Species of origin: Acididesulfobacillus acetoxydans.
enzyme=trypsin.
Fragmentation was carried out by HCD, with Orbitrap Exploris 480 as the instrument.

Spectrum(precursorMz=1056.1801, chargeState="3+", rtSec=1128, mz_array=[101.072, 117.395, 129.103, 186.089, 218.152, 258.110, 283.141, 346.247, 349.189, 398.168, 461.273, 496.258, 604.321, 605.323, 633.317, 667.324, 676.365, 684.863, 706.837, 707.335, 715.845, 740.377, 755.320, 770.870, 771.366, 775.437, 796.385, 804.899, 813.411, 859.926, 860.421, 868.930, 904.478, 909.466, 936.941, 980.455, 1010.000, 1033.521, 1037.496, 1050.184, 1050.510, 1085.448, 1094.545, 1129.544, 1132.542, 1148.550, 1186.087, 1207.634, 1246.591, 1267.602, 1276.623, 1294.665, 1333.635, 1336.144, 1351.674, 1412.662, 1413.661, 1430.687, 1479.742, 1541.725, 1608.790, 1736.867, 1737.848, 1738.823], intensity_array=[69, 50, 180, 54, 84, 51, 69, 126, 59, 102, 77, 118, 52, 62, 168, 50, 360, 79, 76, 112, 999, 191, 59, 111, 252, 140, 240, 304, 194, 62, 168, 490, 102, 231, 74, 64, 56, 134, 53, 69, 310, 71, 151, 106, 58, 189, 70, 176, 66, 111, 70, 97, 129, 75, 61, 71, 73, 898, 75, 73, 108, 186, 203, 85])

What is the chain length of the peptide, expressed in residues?
28 residues.

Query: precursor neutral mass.
Subtract 1.00728 from the m/z and multiply the result by 3: 3165.518 Da.

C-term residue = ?
Lysine, K.

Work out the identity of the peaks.
218.152 y2
346.247 y3
461.273 y4
676.365 y6
775.437 y7
904.478 y8
1033.521 y9
1148.550 y10
1276.623 y11
1333.635 y12
667.324 y12²⁺
1430.687 y13
715.845 y13²⁺
936.941 y17²⁺
980.455 y18²⁺
1129.544 y21²⁺
1186.087 y22²⁺
1267.602 y23²⁺
1336.144 y24²⁺
349.189 b3
496.258 b4
633.317 b5
796.385 b6
909.466 b7
1094.545 b9
1207.634 b10
604.321 b10²⁺
1294.665 b11
1351.674 b12
1479.742 b13
740.377 b13²⁺
1608.790 b14
804.899 b14²⁺
1736.867 b15
868.930 b15²⁺
1010.000 b18²⁺
129.103 y1-H2O
1412.662 y13-H2O
1413.661 y13-NH3
706.837 y13-H2O²⁺
707.335 y13-NH3²⁺
1541.725 y14-NH3
770.870 y14-H2O²⁺
771.366 y14-NH3²⁺
859.926 b15-H2O²⁺
860.421 b15-NH3²⁺
605.323 a5
1050.184 precursor-H2O³⁺
1050.510 precursor-NH3³⁺
186.089 GQ internal
258.110 QE internal
283.141 QPG internal
398.168 PGQD internal
101.072 imm(Q)

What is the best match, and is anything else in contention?
YGKFHYLGQLSGQEQPGQDEEVSQDKAK
Posterior probability: 99%

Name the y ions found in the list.
y2, y3, y4, y6, y7, y8, y9, y10, y11, y12, y13, y17, y18, y21, y22, y23 and y24.

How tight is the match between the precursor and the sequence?
The calculated value is m/z 1056.1740, and the resulting error is +5.7 ppm.